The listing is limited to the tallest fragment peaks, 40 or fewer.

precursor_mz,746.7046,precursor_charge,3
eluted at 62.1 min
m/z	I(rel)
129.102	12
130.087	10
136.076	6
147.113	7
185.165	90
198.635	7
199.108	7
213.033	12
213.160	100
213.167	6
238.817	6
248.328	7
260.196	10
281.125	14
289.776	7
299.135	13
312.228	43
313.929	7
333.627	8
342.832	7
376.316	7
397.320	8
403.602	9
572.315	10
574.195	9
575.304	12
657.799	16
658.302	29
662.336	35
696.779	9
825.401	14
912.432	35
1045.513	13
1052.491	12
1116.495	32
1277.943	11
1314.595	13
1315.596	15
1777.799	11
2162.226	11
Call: LVVINSPSNPTGM(ox)SYSADELK
Certainty: secure
Theoretical neutral mass: 2237.0886 Da; Error: +1.5 ppm; Explained intensity: 72%; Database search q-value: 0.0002; From protein: Aminotransferase (THSYN_18730, A0A2K8UB22); Position in protein: 168-188; Organism: Candidatus Thiodictyon; Measured neutral mass: 2237.092 Da; Stretches of unproven order: L1-V2, I4-N9, P10-T11, G12-M13, A17-E19
Ions assigned:
147.113  y(1)
260.196  y(2)
575.304  y(5)
662.336  y(6)
825.401  y(7)
912.432  y(8)
1116.495  y(10)
1314.595  y(12)
657.799  y(12) 2+
213.160  b(2)
312.228  b(3)
129.102  y(1)-H2O
130.087  y(1)-NH3
1052.491  y(10)-CH4SO
185.165  a(2)
199.108  int(PT)
281.125  int(NSP-H2O)
299.135  int(NSP)
136.076  imm. Y
1315.596  y(12) 13C

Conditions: The origin of the sample is Candidatus Thiodictyon syntrophicum str. Cad16. Cell pellets lysed in sodium deoxycholate, sonicated, digested with iST kit; nanoLC C18 column, Q Exactive DDA, label-free quantification with MaxQuant. Sample details: strain: Cad16T; genome: GCA_002813775.1; material: cells from in situ dialysis bag culture; medium: autotrophic Pfennig's medium II; setting: Lake Cadagno chemocline, in situ. Digestion was done with trypsin. Instrument and fragmentation method: Q Exactive, HCD.